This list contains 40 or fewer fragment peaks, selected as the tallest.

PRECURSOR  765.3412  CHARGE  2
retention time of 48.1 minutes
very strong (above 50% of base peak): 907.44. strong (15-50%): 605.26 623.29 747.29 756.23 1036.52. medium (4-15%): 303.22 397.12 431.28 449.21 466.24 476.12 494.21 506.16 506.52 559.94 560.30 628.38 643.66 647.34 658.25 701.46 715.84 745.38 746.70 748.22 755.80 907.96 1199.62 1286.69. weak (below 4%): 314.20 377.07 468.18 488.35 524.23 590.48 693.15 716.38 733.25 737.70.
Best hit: SGVSYEPYSEQQR 99%
Elemental formula: C65H96N18O25
Error: -7.5 ppm
Bonds covered: 6 of 12
Neutral mass: 1528.668 Da
Marked peaks: b4-NH3 314.20, y3 431.28, a5 466.24, b5-H2O 476.12, b5 494.21, y4 560.30, b6-H2O 605.26, b6 623.29, y5 647.34, precursor-H2O²⁺ 756.23, y7 907.44, y8 1036.52, y10 1286.69

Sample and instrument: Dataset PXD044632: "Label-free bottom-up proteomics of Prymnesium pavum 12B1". Species: Prymnesium parvum. Conditions of this sample: strain: 12B1; material: lyophilized cell pellet; extract: tryptic peptides (urea/SDS lysate). Proteins were subjected to digestion with trypsin. Instrument used: Orbitrap Fusion. Fragmentation used: CID. Low-resolution MS/MS; allow 0.5 m/z on fragment masses.